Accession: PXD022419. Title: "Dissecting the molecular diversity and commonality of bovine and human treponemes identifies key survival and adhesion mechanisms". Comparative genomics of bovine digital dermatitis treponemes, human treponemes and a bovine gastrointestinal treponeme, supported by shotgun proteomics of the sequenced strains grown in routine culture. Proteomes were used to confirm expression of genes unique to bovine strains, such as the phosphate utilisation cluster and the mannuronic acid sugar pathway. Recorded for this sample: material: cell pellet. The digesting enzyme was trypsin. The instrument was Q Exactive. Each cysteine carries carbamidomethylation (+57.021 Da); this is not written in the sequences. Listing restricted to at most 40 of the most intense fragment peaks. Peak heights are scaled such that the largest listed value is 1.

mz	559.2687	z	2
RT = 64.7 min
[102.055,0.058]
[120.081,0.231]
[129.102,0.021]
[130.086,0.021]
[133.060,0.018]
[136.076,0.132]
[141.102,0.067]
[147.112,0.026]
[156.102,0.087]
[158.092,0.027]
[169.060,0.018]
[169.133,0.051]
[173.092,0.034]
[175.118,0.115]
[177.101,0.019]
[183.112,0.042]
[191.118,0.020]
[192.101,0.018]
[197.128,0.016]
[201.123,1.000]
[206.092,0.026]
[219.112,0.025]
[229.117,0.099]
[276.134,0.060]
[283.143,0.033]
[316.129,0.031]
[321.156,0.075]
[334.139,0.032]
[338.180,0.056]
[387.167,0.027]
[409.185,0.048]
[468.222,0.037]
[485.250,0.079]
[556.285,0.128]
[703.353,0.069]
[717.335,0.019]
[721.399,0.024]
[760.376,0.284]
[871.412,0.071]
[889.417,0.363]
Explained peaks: a2 = 201.123, y7 = 889.417, y6 = 760.376, immonium F = 120.081, immonium Y = 136.076, y4 = 556.285, y1 = 175.118, b2 = 229.117, y3 = 485.250, y2-NH3 = 321.156, y7-H2O = 871.412, y5 = 703.353, int(GFA) = 276.134, immonium E = 102.055, y2 = 338.180, y3-NH3 = 468.222, int(EGF) = 334.139, int(EGF-H2O) = 316.129, y1-NH3 = 158.092, int(FA) = 219.112, int(FA-CO) = 191.118
Potential peptides:
* DIEGFAFYR (99%)
Mods: none
Formula: C53H72N12O15
Monoisotopic mass: 1116.5240 Da
Precursor mass error: -1.0 ppm
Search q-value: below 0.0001